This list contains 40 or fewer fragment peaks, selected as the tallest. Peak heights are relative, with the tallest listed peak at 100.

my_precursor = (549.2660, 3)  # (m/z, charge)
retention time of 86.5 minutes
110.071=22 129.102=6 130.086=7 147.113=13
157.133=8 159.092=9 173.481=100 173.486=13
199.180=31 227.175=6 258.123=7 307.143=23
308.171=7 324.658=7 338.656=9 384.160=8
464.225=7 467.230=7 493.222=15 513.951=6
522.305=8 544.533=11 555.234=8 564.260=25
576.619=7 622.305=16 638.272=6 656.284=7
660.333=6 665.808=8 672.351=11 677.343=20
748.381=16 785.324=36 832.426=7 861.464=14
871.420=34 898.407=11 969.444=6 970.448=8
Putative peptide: HGLSC[Carbamidomethyl]TELALAWC[Carbamidomethyl]K [secure]
Modified residues: carbamidomethylation on C5 and carbamidomethylation on C13
Chemical formula: C71H112N20O21S2
Mass error: +0.6 ppm
Backbone bonds with an ion: 10 of 13
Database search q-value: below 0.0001
Organism: Chlamydomonas reinhardtii
Neutral mass: 1644.776 Da
Fragment assignments:
* 147.113 = y1+
* 307.143 = y2+
* 493.222 = y3+
* 564.260 = y4+
* 677.343 = y5+
* 748.381 = y6+
* 861.464 = y7+
* 308.171 = b3+
* 555.234 = b5+
* 656.284 = b6+
* 785.324 = b7+
* 898.407 = b8+
* 969.444 = b9+
* 129.102 = y1-H2O+
* 130.086 = y1-NH3+
* 638.272 = b6-H2O+
* 384.160 = b7-H2O++
* 258.123 = AW internal
* 110.071 = Imm-H
* 159.092 = Imm-W

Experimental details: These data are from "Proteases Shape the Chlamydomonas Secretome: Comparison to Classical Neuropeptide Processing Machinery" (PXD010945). Sampled organism(s): Chlamydomonas reinhardtii. Enzyme: trypsin. How were the spectra acquired? On Orbitrap Fusion, using HCD.